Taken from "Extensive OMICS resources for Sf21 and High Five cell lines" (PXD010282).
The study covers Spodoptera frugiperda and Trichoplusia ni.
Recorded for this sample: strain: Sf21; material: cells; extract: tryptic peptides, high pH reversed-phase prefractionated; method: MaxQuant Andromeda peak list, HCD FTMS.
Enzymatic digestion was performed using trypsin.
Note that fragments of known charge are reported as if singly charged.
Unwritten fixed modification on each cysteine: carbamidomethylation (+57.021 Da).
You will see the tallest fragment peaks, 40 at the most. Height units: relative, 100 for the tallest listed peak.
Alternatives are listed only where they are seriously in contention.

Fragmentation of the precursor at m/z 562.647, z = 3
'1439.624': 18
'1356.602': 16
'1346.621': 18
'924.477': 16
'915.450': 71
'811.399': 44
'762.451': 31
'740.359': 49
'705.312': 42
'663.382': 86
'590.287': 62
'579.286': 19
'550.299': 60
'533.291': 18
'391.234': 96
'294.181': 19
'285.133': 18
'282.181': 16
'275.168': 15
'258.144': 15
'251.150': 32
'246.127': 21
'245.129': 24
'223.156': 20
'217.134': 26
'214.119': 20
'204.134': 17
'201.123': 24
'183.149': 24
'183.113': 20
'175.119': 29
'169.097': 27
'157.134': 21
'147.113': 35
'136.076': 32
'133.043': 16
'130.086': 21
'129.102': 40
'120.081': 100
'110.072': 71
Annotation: 147.113 y(1)+; 294.181 y(2)+; 391.234 y(3)+; 740.359 y(6)+; 811.399 y(7)+; 924.477 y(8)+; 251.150 b(2)+; 550.299 b(5)+; 663.382 b(6)+; 762.451 b(7)+; 129.102 y(1)-H2O+; 130.086 y(1)-NH3+; 223.156 a(2)+; 217.134 int. PF-CO; 245.129 int. PF; 110.072 immonium H; 120.081 immonium F; 136.076 immonium Y
Candidate: HIVEALVLAGYEPFK (99%)
Modifications: none
Explained intensity: 59%
Backbone bonds with an ion: 9 of 14
Precursor neutral mass: 1684.919 Da
Order taken from the database: H1-I2, V3-A5, G10-E12